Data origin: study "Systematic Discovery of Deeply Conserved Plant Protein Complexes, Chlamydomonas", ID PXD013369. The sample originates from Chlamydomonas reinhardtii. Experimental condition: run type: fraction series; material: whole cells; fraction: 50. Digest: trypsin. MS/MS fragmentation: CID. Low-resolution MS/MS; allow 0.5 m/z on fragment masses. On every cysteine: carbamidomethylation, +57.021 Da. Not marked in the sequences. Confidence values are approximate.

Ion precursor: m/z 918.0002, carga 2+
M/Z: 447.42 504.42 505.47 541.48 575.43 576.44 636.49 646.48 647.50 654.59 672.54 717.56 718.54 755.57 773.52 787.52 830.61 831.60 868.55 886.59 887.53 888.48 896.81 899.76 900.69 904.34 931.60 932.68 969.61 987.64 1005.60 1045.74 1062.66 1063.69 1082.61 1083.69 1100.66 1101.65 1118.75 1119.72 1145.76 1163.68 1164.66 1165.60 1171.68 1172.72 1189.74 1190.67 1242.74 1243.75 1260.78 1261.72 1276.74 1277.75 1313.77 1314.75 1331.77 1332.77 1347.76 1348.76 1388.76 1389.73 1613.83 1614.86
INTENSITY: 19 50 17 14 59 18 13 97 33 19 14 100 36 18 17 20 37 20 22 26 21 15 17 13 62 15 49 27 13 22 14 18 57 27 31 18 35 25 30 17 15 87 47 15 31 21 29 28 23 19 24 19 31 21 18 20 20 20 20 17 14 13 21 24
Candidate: TTLTAAITMTLAAAGGSVGK (prob. 99%)
Mods: none | Calculated mass: 1833.9870 Da | Mass error: -0.6 ppm | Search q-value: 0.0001 | Source protein: Elongation factor Tu, chloroplastic (tufA, P17746) | Location: 26-45 | Species: Chlamydomonas reinhardtii | Neutral mass: 1833.986 Da
Peak identities:
| m/z | ion |
|---|---|
| 447.42 | y5 |
| 504.42 | y6 |
| 505.47 | y6 isotope |
| 541.48 | b6-H2O |
| 575.43 | y7 |
| 576.44 | y7 isotope |
| 646.48 | y8 |
| 647.50 | y8 isotope |
| 672.54 | b7 |
| 717.56 | y9 |
| 718.54 | y9 isotope |
| 755.57 | b8-H2O |
| 773.52 | b8 |
| 830.61 | y10 |
| 831.60 | y10 isotope |
| 886.59 | b9-H2O |
| 931.60 | y11 |
| 932.68 | y11 isotope |
| 987.64 | b10-H2O |
| 1005.60 | b10 |
| 1062.66 | y12 |
| 1063.69 | y12 isotope |
| 1100.66 | b11-H2O |
| 1101.65 | b11-H2O isotope |
| 1118.75 | b11 |
| 1119.72 | b11 isotope |
| 1163.68 | y13 |
| 1164.66 | y13 isotope |
| 1171.68 | b12-H2O |
| 1172.72 | b12-H2O isotope |
| 1189.74 | b12 |
| 1242.74 | b13-H2O |
| 1243.75 | b13-H2O isotope |
| 1260.78 | b13 |
| 1261.72 | b13 isotope |
| 1276.74 | y14 |
| 1277.75 | y14 isotope |
| 1313.77 | b14-H2O |
| 1331.77 | b14 |
| 1332.77 | b14 isotope |
| 1347.76 | y15 |
| 1348.76 | y15 isotope |
| 1388.76 | b15 |
| 1389.73 | b15 isotope |